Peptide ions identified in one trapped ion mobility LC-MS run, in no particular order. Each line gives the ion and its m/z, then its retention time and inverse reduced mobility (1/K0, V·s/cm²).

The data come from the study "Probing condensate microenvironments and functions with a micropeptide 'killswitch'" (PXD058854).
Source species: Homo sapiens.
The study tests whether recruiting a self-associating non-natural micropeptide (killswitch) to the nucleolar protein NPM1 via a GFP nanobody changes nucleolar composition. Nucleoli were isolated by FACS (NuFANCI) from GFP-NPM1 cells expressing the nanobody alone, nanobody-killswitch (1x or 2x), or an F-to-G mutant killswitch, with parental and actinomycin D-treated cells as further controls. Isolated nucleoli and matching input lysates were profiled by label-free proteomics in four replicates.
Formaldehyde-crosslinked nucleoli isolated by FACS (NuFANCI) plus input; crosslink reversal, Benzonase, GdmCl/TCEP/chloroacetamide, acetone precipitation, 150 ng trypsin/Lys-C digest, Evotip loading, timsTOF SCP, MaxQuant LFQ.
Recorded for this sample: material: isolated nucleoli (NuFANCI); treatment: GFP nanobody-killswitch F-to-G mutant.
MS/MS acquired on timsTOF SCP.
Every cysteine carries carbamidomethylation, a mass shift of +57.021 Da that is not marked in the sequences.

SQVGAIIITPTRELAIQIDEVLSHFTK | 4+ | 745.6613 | 63.5 min | 0.985
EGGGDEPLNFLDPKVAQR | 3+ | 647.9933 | 41.0 min | 0.895
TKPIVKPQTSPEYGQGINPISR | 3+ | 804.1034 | 26.8 min | 0.946
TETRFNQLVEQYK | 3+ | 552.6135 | 30.7 min | 0.777
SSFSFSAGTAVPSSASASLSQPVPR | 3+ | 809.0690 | 41.1 min | 1.077
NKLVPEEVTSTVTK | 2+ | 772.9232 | 27.1 min | 1.029
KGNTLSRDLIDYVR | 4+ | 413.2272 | 33.2 min | 0.756
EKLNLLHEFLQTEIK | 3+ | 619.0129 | 46.7 min | 0.833
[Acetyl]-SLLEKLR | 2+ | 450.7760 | 22.2 min | 0.806
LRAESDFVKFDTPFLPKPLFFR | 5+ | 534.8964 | 54.2 min | 0.873
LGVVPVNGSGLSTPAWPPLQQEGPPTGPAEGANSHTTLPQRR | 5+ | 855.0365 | 46.3 min | 1.048
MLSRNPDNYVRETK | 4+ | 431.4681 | 18.1 min | 0.741
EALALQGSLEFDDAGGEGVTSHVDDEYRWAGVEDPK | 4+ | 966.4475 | 45.4 min | 1.094
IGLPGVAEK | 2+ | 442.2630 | 29.0 min | 0.779
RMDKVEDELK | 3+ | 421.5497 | 15.9 min | 0.739
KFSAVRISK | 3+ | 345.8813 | 15.0 min | 0.670
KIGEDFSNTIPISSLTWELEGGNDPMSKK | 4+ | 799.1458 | 51.9 min | 0.978
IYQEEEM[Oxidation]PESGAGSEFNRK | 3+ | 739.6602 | 24.5 min | 0.977
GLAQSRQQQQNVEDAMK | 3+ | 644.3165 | 18.2 min | 0.859
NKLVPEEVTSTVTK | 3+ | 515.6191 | 27.0 min | 0.828
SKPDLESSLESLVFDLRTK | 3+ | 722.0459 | 57.0 min | 0.979
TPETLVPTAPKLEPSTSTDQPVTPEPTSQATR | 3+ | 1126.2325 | 37.2 min | 1.148
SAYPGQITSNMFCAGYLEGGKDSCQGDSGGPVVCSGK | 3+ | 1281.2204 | 42.2 min | 1.146
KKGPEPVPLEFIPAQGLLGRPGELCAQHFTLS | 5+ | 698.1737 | 53.1 min | 0.955
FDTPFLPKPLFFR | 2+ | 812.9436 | 54.9 min | 1.066
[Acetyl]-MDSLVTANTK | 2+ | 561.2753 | 35.1 min | 0.902
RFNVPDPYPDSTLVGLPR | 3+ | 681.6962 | 43.8 min | 0.890
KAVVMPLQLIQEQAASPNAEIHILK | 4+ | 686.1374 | 50.8 min | 0.940
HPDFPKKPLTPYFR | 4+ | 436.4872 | 29.3 min | 0.773
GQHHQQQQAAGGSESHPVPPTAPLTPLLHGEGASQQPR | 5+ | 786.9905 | 31.1 min | 1.030
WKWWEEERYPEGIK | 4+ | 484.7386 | 36.8 min | 0.775
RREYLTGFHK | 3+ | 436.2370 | 14.8 min | 0.744
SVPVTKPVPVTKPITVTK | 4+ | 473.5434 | 26.2 min | 0.850
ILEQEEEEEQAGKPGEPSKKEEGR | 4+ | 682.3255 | 14.7 min | 0.929
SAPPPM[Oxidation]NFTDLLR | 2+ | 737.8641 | 50.6 min | 0.996
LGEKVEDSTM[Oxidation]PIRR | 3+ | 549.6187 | 15.9 min | 0.820
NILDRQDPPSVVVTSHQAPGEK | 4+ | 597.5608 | 28.3 min | 0.894
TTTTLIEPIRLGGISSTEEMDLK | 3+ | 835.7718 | 47.2 min | 0.979
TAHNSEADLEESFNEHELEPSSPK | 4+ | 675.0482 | 31.0 min | 0.908
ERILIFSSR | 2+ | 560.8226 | 33.2 min | 0.880
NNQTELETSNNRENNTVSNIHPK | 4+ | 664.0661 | 17.3 min | 0.893
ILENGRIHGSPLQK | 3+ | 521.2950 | 19.8 min | 0.795